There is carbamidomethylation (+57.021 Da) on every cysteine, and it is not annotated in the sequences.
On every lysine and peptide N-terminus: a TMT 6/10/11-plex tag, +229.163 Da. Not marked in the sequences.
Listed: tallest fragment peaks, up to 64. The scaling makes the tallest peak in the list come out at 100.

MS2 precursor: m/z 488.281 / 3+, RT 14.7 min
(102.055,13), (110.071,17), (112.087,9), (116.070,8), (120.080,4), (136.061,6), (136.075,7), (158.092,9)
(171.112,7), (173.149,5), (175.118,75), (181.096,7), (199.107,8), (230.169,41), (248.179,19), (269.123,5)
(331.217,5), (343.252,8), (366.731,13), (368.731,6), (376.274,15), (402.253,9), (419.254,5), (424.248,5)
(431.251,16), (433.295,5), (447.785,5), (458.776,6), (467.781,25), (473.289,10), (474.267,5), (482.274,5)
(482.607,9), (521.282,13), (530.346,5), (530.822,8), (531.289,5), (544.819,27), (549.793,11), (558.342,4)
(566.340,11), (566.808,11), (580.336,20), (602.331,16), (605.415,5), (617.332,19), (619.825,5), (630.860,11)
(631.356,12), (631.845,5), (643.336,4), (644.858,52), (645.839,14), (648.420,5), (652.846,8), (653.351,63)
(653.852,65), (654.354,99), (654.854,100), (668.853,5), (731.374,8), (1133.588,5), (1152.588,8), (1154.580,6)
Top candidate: TAAEEKAER [99%]
Elemental formula: C56[13C]8H109N15[15N]2O21
Monoisotopic mass: 1461.8193 Da
Share of listed intensity explained: 35%
Bond coverage: 8 of 8
Species: Danio rerio
Observed mass: 1461.821 Da
Residues whose order the peaks leave open: none
Assignments:
imm E: 102.055
imm R-NH3: 112.087
y(1)-NH3: 158.092
y(1): 175.118
cleaved tag: 230.169
b(1): 331.217
y(4) 2+: 366.731
b(2): 402.253
y(5) 2+: 431.251
b(3): 473.289
parent-H2O 3+: 482.274
parent-NH3 3+: 482.607
y(7) 2+: 531.289
b(6) 2+: 544.819
int EKA: 558.342
y(8) 2+: 566.808
b(7) 2+: 580.336
b(4): 602.331
b(8) 2+: 644.858
b(5): 731.374

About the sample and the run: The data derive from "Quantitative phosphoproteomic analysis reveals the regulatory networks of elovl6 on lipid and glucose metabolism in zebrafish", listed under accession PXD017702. The sample material stems from Danio rerio. Liver lysis in 8 M urea, trypsin digestion, TMT labelling and pooling, high-pH reverse-phase fractionation into 6 fractions, IMAC phosphopeptide enrichment; nanoLC (EASY-nLC 1000) Q Exactive Plus DDA, HCD. The sample: material: liver; extract: IMAC phosphopeptide enrichment; tmt mix: wild type and elovl6 knockout livers. The proteins had been digested by trypsin. Measured on Q Exactive Plus (HCD).